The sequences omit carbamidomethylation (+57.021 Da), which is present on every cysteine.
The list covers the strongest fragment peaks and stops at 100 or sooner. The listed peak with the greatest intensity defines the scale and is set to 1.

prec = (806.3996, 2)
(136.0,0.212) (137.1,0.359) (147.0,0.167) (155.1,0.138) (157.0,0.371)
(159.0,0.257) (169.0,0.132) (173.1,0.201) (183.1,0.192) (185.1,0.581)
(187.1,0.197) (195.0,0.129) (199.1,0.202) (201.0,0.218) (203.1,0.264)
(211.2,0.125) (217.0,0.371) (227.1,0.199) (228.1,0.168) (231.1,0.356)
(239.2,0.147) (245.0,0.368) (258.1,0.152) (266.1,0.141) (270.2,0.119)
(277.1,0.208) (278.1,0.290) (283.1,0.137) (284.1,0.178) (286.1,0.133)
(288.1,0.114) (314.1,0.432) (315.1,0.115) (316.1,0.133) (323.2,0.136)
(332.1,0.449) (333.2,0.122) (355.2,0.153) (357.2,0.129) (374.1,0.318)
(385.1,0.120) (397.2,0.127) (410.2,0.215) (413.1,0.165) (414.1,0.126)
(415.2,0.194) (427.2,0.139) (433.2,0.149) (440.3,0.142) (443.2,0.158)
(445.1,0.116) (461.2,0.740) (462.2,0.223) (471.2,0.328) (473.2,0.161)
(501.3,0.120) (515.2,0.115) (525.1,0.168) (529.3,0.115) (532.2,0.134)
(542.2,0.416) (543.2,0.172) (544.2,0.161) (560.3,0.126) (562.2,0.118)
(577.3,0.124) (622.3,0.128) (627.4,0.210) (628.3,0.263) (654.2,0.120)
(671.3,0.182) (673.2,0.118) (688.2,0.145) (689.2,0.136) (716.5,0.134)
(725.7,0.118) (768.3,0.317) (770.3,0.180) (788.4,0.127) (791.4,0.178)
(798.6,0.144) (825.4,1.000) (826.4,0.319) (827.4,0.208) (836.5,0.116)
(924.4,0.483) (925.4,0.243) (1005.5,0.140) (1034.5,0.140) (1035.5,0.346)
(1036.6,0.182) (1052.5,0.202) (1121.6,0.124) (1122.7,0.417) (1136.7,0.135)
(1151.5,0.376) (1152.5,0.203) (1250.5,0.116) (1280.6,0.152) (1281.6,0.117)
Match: SPFEVQVGPEAGMQK(+8)
Reliability: 0.99
Modified residues: a heavy SILAC label on K15; Chemical formula: C64[13C]6H110N16[15N]2O23S; Source protein: Filamin-B (FLNB, O75369); Position in protein: 537-551
Assignments: y1 = 155.1, y2 = 283.1, y3 = 414.1, y4 = 471.2, y5 = 542.2, y7 = 768.3, y8 = 825.4, y9 = 924.4, y10 = 1052.5, y11 = 1151.5, y12 = 1280.6, b2 = 185.1, b3 = 332.1, b4 = 461.2, b5 = 560.3, b6 = 688.2, y1-H2O = 137.1, y2-NH3 = 266.1, y3-NH3 = 397.2, y10-H2O = 1034.5, y10-NH3 = 1035.5, b3-H2O = 314.1, b4-H2O = 443.2, b7-NH3 = 770.3, a2 = 157.0, a4 = 433.2, a5 = 532.2, y6 or b6-NH3 = 671.3, b4 13C = 462.2, y5 13C = 543.2, y8 13C = 826.4, y9 13C = 925.4, y10-NH3 13C = 1036.6, y11 13C = 1152.5, y12 13C = 1281.6

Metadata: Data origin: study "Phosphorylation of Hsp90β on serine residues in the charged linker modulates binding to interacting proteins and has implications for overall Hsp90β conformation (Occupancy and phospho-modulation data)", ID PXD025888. The sample is from Homo sapiens. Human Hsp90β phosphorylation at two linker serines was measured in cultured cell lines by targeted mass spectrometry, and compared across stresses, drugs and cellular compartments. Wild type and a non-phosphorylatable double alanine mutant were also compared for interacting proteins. Acquisition was done on Orbitrap Fusion. Fragments were measured at unit resolution, so match them within 0.5 m/z.